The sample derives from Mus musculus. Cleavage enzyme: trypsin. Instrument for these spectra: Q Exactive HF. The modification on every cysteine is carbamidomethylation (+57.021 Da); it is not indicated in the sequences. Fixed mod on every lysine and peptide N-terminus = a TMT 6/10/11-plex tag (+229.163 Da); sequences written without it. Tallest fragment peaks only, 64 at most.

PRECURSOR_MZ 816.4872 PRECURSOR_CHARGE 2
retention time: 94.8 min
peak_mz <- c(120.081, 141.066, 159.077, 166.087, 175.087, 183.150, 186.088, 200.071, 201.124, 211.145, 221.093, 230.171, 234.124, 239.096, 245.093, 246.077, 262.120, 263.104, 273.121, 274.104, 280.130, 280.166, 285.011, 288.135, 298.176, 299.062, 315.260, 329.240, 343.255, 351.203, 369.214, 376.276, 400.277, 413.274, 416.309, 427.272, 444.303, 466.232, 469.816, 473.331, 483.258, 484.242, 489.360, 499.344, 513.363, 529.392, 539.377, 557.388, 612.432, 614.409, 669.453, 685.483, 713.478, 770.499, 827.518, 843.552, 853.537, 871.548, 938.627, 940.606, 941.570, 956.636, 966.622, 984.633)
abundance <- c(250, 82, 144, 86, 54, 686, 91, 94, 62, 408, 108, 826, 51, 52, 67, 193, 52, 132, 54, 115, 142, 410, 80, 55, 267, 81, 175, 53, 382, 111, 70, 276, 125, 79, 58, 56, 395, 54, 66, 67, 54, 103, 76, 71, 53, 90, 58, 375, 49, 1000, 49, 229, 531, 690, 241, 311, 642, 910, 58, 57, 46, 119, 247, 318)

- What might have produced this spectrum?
  LTLGVGTLPLSANF
Est. probability: 99%

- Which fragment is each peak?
  * 166.087 = y1
* 280.130 = y2
* 343.255 = b1
* 444.303 = b2
* 557.388 = b3
* 614.409 = b4
* 713.478 = b5
* 770.499 = b6
* 871.548 = b7
* 984.633 = b8
* 262.120 = y2-18
* 263.104 = y2-17
* 539.377 = b3-18
* 853.537 = b7-18
* 966.622 = b8-18
* 315.260 = a1
* 416.309 = a2
* 529.392 = a3
* 685.483 = a5
* 843.552 = a7
* 956.636 = a8
* 141.066 = int. GT-18
* 159.077 = int. GT
* 183.150 = int. LP-28
* 186.088 = int. AN
* 201.124 = int. LS
* 211.145 = int. LP
* 273.121 = int. SAN
* 280.166 = int. PLS-18
* 298.176 = int. PLS
* 369.214 = int. GTLP
* 483.258 = int. PLSAN
* 120.081 = imm F
* 230.171 = tag ion

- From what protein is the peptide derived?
  Chymase (Cma1, P21844), residues 122 to 135.

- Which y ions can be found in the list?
  y1 and y2.

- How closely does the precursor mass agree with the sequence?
  The computed m/z is 816.4821; the error is therefore +6.2 ppm.